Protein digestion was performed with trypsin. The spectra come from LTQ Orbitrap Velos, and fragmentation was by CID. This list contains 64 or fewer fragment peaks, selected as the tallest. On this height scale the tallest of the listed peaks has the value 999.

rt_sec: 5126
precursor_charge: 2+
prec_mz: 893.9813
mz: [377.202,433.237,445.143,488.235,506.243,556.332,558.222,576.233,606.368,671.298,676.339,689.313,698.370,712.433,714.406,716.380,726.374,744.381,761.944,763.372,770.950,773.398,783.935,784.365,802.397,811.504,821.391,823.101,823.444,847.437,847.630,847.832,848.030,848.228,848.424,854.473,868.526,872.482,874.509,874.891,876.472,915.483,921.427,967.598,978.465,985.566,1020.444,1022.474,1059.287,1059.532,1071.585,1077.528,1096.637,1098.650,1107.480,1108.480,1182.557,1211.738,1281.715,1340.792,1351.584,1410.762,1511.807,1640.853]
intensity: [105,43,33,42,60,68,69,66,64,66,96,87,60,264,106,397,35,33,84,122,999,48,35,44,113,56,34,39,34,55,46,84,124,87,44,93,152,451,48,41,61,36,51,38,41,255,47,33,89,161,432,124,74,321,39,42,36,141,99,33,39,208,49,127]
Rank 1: MDLSEILIRPIQ(deam)TEK (confidence 0.99)
Elemental formula: C78H135N19O26S
Bonds covered: 11 of 14
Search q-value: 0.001
Measured neutral mass: 1785.948 Da
Fragment matches: 377.202 -> y3 | 506.243 -> y4 | 716.380 -> y6 | 872.482 -> y7 | 985.566 -> y8 | 1098.650 -> y9 | 1211.738 -> y10 | 606.368 -> y10 2+ | 714.406 -> y12 2+ | 770.950 -> y13 2+ | 576.233 -> b5 | 689.313 -> b6 | 802.397 -> b7 | 915.483 -> b8 | 1071.585 -> b9 | 1281.715 -> b11 | 1410.762 -> b12 | 1511.807 -> b13 | 1640.853 -> b14 | 488.235 -> y4-H2O | 698.370 -> y6-H2O | 854.473 -> y7-H2O | 761.944 -> y13-H2O 2+ | 558.222 -> b5-H2O